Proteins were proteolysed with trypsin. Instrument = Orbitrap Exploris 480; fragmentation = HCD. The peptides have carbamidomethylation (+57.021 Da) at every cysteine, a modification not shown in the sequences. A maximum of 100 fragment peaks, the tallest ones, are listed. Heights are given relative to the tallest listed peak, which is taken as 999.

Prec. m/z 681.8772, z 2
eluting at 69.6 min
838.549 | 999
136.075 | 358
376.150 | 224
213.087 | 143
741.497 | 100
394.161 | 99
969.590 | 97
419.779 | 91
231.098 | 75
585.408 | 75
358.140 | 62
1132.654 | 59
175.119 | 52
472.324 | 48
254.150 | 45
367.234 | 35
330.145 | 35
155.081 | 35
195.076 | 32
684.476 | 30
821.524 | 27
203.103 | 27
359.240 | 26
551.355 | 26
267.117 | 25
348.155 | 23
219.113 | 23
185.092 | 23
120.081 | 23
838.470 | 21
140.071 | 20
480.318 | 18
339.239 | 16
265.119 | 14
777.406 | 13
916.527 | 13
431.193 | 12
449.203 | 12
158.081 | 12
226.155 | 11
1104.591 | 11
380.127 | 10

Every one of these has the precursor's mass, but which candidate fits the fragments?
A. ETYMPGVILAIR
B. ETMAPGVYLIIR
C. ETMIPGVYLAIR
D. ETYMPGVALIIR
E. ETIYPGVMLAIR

It's A: ETYMPGVILAIR. Matched b and y ions: 12 for A, 3 for B, 5 for C, 10 for D and 5 for E.

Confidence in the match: 0.99
Assignments: {"175.119": "y1", "359.240": "y3", "472.324": "y4", "585.408": "y5", "684.476": "y6", "741.497": "y7", "838.549": "y8", "419.779": "y8^2", "969.590": "y9", "1132.654": "y10", "231.098": "b2", "394.161": "b3", "821.524": "y8-NH3", "213.087": "b2-H2O", "376.150": "b3-H2O", "203.103": "a2", "155.081": "internal-PG", "254.150": "internal-PGV", "265.119": "internal-TY", "367.234": "internal-PGVI", "480.318": "internal-PGVIL", "551.355": "internal-PGVILA", "136.075": "immonium Y"}